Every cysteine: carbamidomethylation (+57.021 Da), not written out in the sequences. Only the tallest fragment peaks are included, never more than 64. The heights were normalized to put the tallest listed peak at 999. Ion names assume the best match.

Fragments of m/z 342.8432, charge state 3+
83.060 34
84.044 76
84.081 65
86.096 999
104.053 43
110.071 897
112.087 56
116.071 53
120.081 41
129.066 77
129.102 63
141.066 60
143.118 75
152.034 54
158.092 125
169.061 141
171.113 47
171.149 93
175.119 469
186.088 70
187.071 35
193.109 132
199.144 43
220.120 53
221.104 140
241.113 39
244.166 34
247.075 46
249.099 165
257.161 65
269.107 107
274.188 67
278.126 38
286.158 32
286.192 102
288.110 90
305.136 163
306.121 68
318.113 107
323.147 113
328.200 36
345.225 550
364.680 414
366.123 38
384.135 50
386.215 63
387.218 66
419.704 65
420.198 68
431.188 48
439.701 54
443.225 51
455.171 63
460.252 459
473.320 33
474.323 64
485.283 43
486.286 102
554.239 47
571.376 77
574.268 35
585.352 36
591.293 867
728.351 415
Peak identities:
  175.12 y1
  274.19 y2
  345.23 y3
  460.25 y4
  591.29 y5
  728.35 y6
  364.68 y6++
  171.11 b2
  158.09 y1-NH3
  257.16 y2-NH3
  328.20 y3-NH3
  443.23 y4-NH3
  574.27 y5-NH3
  419.70 y7-H2O++
  420.20 y7-NH3++
  143.12 a2
  186.09 int. GQ
  187.07 int. DA
  241.11 int. HM-CO
  247.08 int. MD
  269.11 int. HM
  318.11 int. MDA
  323.15 int. GQH
  384.14 int. HMD
  455.17 int. HMDA
  84.04 imm. Q-NH3
  86.10 imm. L/I
  104.05 imm. M
  110.07 imm. H
  112.09 imm. R-NH3
Call: LGQHMDAVR (99%)
Modifications: none; Precursor error: +0.1 ppm; Matched intensity: 73%; Order not shown by the fragments: L1-G2

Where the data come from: organism=Toxoplasma gondii ME49. Recorded for this sample: strain: ME49; extract: in-gel tryptic digest. The proteins underwent trypsin digestion. The instrument in this experiment was Orbitrap Eclipse.